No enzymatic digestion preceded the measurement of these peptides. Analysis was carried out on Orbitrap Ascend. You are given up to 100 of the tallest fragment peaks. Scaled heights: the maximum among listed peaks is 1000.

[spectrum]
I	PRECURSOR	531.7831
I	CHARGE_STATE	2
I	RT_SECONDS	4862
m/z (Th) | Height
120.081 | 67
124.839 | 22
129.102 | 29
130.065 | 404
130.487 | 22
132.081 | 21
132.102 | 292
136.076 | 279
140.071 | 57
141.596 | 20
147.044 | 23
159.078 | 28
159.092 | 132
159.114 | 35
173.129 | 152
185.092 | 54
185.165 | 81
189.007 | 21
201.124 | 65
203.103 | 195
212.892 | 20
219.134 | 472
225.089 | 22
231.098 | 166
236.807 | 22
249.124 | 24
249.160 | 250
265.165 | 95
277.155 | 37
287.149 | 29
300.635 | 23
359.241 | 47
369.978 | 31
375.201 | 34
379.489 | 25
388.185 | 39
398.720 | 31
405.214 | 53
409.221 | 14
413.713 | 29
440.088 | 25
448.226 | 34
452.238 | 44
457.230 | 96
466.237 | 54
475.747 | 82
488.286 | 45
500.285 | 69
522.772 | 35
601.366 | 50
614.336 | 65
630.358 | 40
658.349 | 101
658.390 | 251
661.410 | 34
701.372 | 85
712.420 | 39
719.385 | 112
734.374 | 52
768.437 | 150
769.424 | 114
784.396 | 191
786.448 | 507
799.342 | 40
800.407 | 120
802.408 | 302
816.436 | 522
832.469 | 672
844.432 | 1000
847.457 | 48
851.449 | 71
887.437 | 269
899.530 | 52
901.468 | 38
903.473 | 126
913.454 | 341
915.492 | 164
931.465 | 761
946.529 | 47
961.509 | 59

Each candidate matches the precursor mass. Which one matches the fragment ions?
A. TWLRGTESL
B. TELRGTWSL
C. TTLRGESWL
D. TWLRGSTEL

B fits best. b and y ions matched to peaks: 7 for A, 12 for B, 7 for C and 7 for D.

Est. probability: 0.99
Fragment assignments:
132.102: y1+
159.078: int GT
159.092: immonium W
201.124: y2-H2O+
203.103: a2+
219.134: y2+
231.098: b2+
405.214: y3+
413.713: b7-H2O++
457.230: b8-H2O++
466.237: b8++
500.285: b4+
630.358: a6+
658.349: b6+
701.372: y6-H2O+
719.385: y6+
816.436: a7+
832.469: y7+
844.432: b7+
903.473: a8+
913.454: b8-H2O+
931.465: b8+
961.509: y8+